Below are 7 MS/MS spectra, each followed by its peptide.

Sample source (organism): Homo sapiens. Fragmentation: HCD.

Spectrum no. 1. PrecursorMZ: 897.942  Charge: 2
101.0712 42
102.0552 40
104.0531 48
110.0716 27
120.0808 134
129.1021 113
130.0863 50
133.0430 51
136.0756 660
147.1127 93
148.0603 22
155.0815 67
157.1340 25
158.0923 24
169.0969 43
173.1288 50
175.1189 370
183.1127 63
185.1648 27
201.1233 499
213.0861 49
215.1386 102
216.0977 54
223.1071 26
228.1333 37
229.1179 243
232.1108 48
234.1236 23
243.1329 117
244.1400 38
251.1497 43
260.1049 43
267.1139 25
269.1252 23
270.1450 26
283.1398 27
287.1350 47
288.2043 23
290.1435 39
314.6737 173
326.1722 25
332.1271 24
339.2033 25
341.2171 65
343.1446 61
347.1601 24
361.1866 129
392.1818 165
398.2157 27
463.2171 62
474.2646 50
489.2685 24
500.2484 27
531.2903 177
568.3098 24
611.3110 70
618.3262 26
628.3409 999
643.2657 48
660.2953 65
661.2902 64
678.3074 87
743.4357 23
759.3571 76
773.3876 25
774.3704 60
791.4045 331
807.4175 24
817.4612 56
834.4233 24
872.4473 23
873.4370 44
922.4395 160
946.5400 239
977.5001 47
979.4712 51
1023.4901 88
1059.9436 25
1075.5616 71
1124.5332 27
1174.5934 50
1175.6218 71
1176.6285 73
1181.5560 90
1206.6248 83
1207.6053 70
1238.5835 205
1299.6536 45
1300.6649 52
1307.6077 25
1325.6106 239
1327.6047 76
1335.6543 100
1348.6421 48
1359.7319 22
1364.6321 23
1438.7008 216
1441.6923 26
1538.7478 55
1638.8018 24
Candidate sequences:
  (+42.01)-NTVLSGGTTMYPGIADR (confident, 99%)
Ion assignments: {"immonium M": 104.0531, "immonium Y": 136.0756, "internal-PG": 155.0815, "y1-17": 158.0923, "internal-TV-28": 173.1288, "y1": 175.1189, "internal-TV-18": 183.1127, "internal-TV": 201.1233, "internal-GGT": 216.0977, "y2": 290.1435, "internal-PGIA": 339.2033, "y3": 361.1866, "y4": 474.2646, "y5": 531.2903, "y6-17": 611.3110, "y6": 628.3409, "y7-18": 773.3876, "y7-17": 774.3704, "y7": 791.4045, "b9": 873.4370, "y8": 922.4395, "y9": 1023.4901, "y10": 1124.5332, "y11": 1181.5560, "y12": 1238.5835, "y13-18": 1307.6077, "y13": 1325.6106, "y14": 1438.7008, "y16": 1638.8018}

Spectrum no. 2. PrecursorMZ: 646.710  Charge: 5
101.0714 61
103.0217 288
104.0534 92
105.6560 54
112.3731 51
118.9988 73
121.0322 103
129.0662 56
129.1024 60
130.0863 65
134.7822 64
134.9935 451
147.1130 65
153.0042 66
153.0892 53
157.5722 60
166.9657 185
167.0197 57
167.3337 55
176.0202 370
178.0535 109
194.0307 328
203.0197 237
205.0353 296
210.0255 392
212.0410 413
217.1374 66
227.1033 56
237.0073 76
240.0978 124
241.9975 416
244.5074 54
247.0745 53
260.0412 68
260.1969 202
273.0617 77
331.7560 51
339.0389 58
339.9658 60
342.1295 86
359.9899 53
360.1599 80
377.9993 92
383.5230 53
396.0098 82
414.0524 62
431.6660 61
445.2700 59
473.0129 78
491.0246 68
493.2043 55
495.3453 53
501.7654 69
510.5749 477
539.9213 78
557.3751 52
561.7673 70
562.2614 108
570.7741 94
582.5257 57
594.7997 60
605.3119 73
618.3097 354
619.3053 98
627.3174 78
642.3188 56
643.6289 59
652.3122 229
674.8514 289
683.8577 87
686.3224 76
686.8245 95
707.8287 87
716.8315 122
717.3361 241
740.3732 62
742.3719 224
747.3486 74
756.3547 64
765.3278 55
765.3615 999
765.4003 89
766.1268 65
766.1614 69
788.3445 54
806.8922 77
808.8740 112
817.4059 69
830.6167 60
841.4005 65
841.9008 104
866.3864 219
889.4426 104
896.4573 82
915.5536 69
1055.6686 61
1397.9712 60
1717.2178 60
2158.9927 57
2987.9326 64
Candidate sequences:
  (+42.01)-SGGTKDGDRPKILMDSPEDADLFHSEEIK (fairly confident, 90%)
Ion assignments: {"immonium M": 104.0534, "y1-18": 129.1024, "y1-17": 130.0863, "y1": 147.1130, "y2": 260.1969, "internal-PED": 342.1295, "internal-LMD": 360.1599, "y8(2+)": 501.7654, "y13(3+)": 510.5749, "y10(2+)": 594.7997, "y5": 605.3119, "b12-17(2+)": 619.3053, "y11(2+)": 652.3122, "y12-18(2+)": 707.8287, "y12(2+)": 716.8315, "y6": 742.3719, "y13-18(2+)": 756.3547, "y13(2+)": 765.3615, "y14(2+)": 808.8740, "y15(2+)": 866.3864, "y7": 889.4426}

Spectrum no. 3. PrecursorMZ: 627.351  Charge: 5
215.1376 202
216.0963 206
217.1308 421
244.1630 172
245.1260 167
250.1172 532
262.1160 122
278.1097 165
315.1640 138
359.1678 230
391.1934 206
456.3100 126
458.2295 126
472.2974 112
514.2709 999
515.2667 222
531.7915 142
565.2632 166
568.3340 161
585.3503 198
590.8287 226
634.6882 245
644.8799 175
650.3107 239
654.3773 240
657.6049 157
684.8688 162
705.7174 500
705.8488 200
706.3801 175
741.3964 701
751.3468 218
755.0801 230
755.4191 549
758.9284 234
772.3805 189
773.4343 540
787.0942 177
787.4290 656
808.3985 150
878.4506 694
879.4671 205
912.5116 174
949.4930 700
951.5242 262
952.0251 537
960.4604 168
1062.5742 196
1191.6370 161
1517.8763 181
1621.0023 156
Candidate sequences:
  KLTIESTPFNVAEGKEVLLLAHNLPQNR picked at isotope +1 (fairly confident, 90%)
Ion assignments: {"internal-LT": 215.1376, "internal-PF-28": 217.1308, "internal-PF": 245.1260, "internal-FN": 262.1160, "internal-EGK": 315.1640, "internal-PFN": 359.1678, "b4": 456.3100, "y4": 514.2709, "y9(2+)": 531.7915, "b5-17": 568.3340, "b5": 585.3503, "y17(3+)": 634.6882, "y11(2+)": 644.8799, "b6-18": 654.3773, "y19(3+)": 705.7174, "y6": 741.3964, "b7-18": 755.4191, "y13(2+)": 758.9284, "b7": 773.4343, "y21(3+)": 787.0942, "y21(3+) 13C": 787.4290, "y7": 878.4506, "y8": 949.4930, "y17(2+)": 951.5242, "y17(2+) 13C": 952.0251, "y9": 1062.5742}

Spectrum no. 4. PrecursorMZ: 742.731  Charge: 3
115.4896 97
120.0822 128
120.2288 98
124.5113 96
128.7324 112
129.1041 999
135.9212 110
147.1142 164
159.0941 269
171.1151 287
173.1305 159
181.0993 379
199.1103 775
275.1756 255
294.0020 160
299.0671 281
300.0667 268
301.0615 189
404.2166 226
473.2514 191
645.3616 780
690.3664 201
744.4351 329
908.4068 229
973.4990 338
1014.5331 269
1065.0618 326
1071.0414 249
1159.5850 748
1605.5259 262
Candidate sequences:
  VVMEKPNIRWNDVAGLEGAK (fairly confident, 90%)
Ion assignments: {"y1-18": 129.1041, "y1": 147.1142, "immonium W": 159.0941, "y3": 275.1756, "y4": 404.2166, "y7": 645.3616, "y8": 744.4351, "y10": 973.4990, "y18(2+)": 1014.5331, "y11": 1159.5850}

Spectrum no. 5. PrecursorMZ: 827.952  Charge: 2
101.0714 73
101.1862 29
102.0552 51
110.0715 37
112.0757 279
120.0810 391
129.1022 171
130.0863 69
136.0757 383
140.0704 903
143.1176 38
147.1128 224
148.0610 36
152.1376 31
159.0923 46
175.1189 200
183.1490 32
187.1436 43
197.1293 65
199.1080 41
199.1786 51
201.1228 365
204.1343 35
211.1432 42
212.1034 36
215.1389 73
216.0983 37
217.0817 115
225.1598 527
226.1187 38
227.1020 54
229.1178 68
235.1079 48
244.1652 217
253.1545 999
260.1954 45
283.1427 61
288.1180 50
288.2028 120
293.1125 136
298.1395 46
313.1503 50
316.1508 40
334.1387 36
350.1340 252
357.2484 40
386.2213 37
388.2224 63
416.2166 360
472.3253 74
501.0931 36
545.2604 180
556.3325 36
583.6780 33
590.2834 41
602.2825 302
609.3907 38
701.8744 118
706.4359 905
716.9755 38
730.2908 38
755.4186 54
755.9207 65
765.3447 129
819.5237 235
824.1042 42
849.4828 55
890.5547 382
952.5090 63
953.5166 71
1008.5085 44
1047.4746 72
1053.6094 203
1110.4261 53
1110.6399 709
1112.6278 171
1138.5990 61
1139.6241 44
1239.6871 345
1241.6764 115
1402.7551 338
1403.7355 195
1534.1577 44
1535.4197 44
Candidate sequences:
  (+42.01)-PIYEGYALPHAILR (confident, 99%)
Ion assignments: {"immonium E": 102.0552, "immonium H": 110.0715, "a1": 112.0757, "immonium Y": 136.0757, "b1": 140.0704, "y1": 175.1189, "internal-LP-28": 183.1490, "internal-LP": 211.1432, "a2": 225.1598, "internal-YA": 235.1079, "b2": 253.1545, "y2": 288.2028, "internal-YE": 293.1125, "internal-YEG": 350.1340, "a3": 388.2224, "b3": 416.2166, "y4": 472.3253, "b4": 545.2604, "b5": 602.2825, "y12(2+)": 701.8744, "y6": 706.4359, "b6": 765.3447, "y7": 819.5237, "y8": 890.5547, "y9": 1053.6094, "y10": 1110.6399, "y11": 1239.6871, "y12": 1402.7551}

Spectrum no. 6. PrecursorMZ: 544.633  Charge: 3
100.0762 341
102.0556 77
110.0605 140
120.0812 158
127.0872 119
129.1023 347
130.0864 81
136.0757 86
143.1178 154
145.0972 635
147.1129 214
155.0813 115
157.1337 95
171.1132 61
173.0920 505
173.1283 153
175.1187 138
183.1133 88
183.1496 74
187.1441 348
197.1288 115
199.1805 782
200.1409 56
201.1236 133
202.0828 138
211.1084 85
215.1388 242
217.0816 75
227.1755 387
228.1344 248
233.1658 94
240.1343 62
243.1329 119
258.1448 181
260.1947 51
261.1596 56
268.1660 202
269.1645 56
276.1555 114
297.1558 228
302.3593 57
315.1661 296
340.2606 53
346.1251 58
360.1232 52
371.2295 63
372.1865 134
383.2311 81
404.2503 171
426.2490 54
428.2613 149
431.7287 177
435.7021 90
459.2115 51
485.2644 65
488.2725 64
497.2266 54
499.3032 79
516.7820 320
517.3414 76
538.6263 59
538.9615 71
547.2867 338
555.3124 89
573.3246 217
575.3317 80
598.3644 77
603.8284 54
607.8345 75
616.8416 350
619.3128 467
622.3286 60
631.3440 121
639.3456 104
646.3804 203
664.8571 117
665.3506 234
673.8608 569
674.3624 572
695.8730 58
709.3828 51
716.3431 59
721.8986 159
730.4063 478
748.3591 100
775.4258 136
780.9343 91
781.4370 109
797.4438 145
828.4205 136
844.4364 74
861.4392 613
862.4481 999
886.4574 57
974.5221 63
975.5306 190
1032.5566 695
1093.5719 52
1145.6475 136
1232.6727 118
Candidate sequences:
  ATLNSLGISEELKEK (confident, 99%)
Ion assignments: {"immonium E": 102.0556, "y1-18": 129.1023, "y1-17": 130.0864, "internal-LG-28": 143.1178, "a2": 145.0972, "y1": 147.1129, "b2-18": 155.0813, "internal-LG": 171.1132, "b2": 173.0920, "internal-SL-28": 173.1283, "internal-SL-18": 183.1133, "internal-TL-28": 187.1441, "internal-TL-18": 197.1288, "internal-LN-28": 200.1409, "internal-SL": 201.1236, "internal-NS": 202.0828, "internal-TL": 215.1388, "internal-SE": 217.0816, "internal-LN": 228.1344, "internal-EL": 243.1329, "y2-18": 258.1448, "b3-18": 268.1660, "y2": 276.1555, "internal-LNS-18": 297.1558, "internal-LNS": 315.1661, "internal-SEE": 346.1251, "internal-ELK": 371.2295, "internal-NSLG": 372.1865, "y3": 404.2503, "y7(2+)": 431.7287, "internal-ISEE": 459.2115, "y8(2+)": 488.2725, "y9(2+)": 516.7820, "y4": 517.3414, "parent-18(3+)": 538.6263, "parent-17(3+)": 538.9615, "y10(2+)": 573.3246, "y11-18(2+)": 607.8345, "y11(2+)": 616.8416, "b7-18": 639.3456, "y5": 646.3804, "y12-18(2+)": 664.8571, "y12-17(2+)": 665.3506, "y12(2+)": 673.8608, "y12(2+) 13C": 674.3624, "y13-17(2+)": 721.8986, "y13(2+)": 730.4063, "y6": 775.4258, "y14(2+)": 780.9343, "y14(2+) 13C": 781.4370, "y7-18": 844.4364, "y7": 862.4481, "y8": 975.5306, "y9": 1032.5566, "y10": 1145.6475, "y11": 1232.6727}

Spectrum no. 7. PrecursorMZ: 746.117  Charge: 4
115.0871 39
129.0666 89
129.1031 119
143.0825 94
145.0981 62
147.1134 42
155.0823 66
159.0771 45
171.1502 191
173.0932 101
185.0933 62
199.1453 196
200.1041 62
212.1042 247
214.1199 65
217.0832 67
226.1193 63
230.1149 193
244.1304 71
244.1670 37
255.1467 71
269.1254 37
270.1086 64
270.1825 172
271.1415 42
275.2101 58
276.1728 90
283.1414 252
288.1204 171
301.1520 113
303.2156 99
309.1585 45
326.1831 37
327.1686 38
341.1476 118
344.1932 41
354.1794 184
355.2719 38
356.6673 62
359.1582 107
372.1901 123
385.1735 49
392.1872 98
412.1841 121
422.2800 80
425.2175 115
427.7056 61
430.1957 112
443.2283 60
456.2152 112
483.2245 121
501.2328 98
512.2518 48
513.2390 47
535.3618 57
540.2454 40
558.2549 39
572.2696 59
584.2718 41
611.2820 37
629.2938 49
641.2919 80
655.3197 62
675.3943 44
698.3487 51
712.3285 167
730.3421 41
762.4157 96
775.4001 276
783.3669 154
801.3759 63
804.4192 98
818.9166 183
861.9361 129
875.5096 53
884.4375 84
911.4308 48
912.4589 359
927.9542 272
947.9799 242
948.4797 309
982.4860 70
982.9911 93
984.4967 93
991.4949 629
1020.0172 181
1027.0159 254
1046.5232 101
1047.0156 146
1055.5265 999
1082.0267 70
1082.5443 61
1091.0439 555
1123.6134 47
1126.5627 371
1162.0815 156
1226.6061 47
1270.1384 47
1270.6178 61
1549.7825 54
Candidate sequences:
  GATAAASEAAAGASATDEEARDELTEIFKK (confident, 99%)
Ion assignments: {"internal-AA-28": 115.0871, "b2": 129.0666, "y1-18": 129.1031, "internal-AA": 143.0825, "internal-AT-28": 145.0981, "y1": 147.1134, "internal-AT-18": 155.0823, "internal-AS": 159.0771, "internal-AT": 173.0932, "internal-AAG": 200.1041, "b3-18": 212.1042, "internal-AAA": 214.1199, "internal-SE": 217.0832, "internal-ATA-18": 226.1193, "b3": 230.1149, "internal-ATA": 244.1304, "internal-ASE-18": 270.1086, "internal-AAAG": 271.1415, "y2": 275.2101, "internal-FK": 276.1728, "b4-18": 283.1414, "internal-ASE": 288.1204, "b4": 301.1520, "a5": 344.1932, "b5-18": 354.1794, "internal-AASE": 359.1582, "b5": 372.1901, "y3": 422.2800, "b6-18": 425.2175, "b6": 443.2283, "b7-18": 512.2518, "y4": 535.3618, "b8-18": 641.2919, "b9-18": 712.3285, "b9": 730.3421, "b10-18": 783.3669, "b10": 801.3759, "y13(2+)": 804.4192, "y14(2+)": 861.9361, "b12-18": 911.4308, "y15(2+)": 912.4589, "y16(2+)": 947.9799, "y16(2+) 13C": 948.4797, "y17-18(2+)": 982.4860, "y17-17(2+)": 982.9911, "y17(2+)": 991.4949, "y18(2+)": 1027.0159, "y19-18(2+)": 1046.5232, "y19-17(2+)": 1047.0156, "y19(2+)": 1055.5265, "y20(2+)": 1091.0439, "y21(2+)": 1126.5627, "y22(2+)": 1162.0815, "y23(2+)": 1226.6061}